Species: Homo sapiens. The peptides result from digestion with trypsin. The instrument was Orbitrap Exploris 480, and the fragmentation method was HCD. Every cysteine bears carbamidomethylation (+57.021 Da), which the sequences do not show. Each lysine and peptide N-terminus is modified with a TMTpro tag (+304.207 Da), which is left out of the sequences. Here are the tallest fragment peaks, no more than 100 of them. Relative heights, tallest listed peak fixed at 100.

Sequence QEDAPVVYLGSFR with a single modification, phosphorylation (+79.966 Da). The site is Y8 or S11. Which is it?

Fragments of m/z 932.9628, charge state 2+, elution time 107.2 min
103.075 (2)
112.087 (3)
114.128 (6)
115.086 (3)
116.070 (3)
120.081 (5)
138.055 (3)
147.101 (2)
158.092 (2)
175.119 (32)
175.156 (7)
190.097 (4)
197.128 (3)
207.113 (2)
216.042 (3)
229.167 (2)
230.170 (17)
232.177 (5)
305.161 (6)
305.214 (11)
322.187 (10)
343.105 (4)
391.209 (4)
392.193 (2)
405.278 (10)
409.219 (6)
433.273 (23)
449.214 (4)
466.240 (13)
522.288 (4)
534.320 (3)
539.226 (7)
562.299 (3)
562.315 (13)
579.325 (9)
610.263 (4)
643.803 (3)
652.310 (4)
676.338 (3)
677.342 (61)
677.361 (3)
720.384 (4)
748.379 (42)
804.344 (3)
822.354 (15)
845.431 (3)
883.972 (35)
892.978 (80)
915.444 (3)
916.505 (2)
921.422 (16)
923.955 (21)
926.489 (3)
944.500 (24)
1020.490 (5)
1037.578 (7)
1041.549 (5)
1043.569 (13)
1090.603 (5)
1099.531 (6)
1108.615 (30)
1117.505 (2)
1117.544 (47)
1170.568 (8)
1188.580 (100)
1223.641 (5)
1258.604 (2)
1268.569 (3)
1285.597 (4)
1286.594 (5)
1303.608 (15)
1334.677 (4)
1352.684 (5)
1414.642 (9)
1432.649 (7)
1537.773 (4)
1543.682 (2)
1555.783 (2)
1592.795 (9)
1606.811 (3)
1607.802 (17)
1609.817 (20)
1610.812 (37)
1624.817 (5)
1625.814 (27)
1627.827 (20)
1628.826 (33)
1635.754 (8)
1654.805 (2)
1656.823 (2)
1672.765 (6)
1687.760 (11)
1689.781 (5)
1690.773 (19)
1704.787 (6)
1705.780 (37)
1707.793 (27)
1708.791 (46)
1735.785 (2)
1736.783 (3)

Ion(s) y3 at 409.219, y4 at 466.240 and y5 at 579.325: match for Y8, no match for S11. Position of the modification: Y8. Written out: QEDAPVVY[Phospho]LGSFR.

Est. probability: 0.99
Ions assigned: immonium R-NH3 112.087 | immonium F 120.081 | y1-NH3 158.092 | y1 175.119 | int(PV) 197.128 | immonium Y(ph) 216.042 | y2-NH3 305.161 | cleaved tag 305.214 | y2 322.187 | int(VY[Phospho]) 343.105 | y3-H2O 391.209 | y3-NH3 392.193 | a1 405.278 | y3 409.219 | b1 433.273 | y4-NH3 449.214 | y4 466.240 | a2 534.320 | int(PVVY[Phospho]) 539.226 | y5-NH3 562.299 | b2 562.315 | y5 579.325 | y11++ 652.310 | b3 677.342 | a4 720.384 | b4 748.379 | y6-H2O 804.344 | y6 822.354 | b5 845.431 | precursor-H3PO4++ 883.972 | a6 916.505 | y7 921.422 | precursor-H2O++ 923.955 | b6-H2O 926.489 | b6 944.500 | y8 1020.490 | b7 1043.569 | y9-H2O 1099.531 | y9 1117.544 | y10-H2O 1170.568 | y10 1188.580 | a8 1258.604 | y11-H2O 1285.597 | b8 1286.594 | y11 1303.608 | y12-H2O 1414.642 | y12 1432.649